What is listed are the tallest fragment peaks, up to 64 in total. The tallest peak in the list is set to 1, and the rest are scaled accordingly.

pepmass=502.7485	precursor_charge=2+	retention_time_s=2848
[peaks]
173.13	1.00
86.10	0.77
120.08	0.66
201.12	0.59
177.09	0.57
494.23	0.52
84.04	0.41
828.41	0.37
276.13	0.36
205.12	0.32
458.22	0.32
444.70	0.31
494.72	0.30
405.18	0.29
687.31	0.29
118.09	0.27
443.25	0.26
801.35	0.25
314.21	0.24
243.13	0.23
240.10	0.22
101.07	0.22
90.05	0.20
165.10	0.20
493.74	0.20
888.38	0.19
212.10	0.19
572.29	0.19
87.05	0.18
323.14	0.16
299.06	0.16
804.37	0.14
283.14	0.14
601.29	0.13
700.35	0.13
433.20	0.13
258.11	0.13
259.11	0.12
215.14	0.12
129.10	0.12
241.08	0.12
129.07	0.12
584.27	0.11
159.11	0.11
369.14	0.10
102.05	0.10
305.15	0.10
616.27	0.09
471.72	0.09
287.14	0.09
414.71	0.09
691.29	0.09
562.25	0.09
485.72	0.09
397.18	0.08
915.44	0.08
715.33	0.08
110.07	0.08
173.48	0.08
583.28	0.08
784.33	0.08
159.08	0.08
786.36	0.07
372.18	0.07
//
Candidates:
* SLLEEQQSA (0.99)
Modifications: none
Formula: C41H69N11O18
Error: +0.2 ppm
Species: Homo sapiens
Order not fixed by the main ion series: S1-L2
Interpreted peaks:
imm(E-H2O) 84.04
imm(L/I) 86.10
y1 90.05
imm(Q) 101.07
imm(E) 102.05
y2-H2O 159.08
a2 173.13
y2 177.09
b2 201.12
internal LE-CO 215.14
internal EQ-H2O 240.10
internal LE 243.13
internal EQ 258.11
y3-H2O 287.14
y3 305.15
b3 314.21
internal LEE 372.18
y4 433.20
b4 443.25
prec-H2O^2 493.74
prec-NH3^2 494.23
y5 562.25
b5 572.29
y6 691.29
b6 700.35
y7-H2O 786.36
y7 804.37
b7 828.41
b8 915.44
Further peaks fit a co-eluting peptide: FQEPNANSV/2 at m/z 503.24, with y1 118.09, y2 205.12, b2 276.13, b3 405.18, y6 601.29, b5 616.27, b6 687.31, b7 801.35, b8 888.38

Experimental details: This sample is of Homo sapiens origin. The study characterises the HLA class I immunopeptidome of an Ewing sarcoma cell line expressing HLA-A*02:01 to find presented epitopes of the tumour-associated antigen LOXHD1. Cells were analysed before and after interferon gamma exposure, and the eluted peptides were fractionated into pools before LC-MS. Sample conditions: run type: fraction series; strain: SK-N-MC expressing HLA-A*02:01; material: cells; health: Ewing sarcoma; treatment: interferon gamma; dose: 100 IU/mL; time: 24 h; extract: HLA class I peptides (bb7.2 immunoprecipitation); fraction: 2. There was no protease digestion in this experiment. Acquired on Orbitrap Fusion with HCD.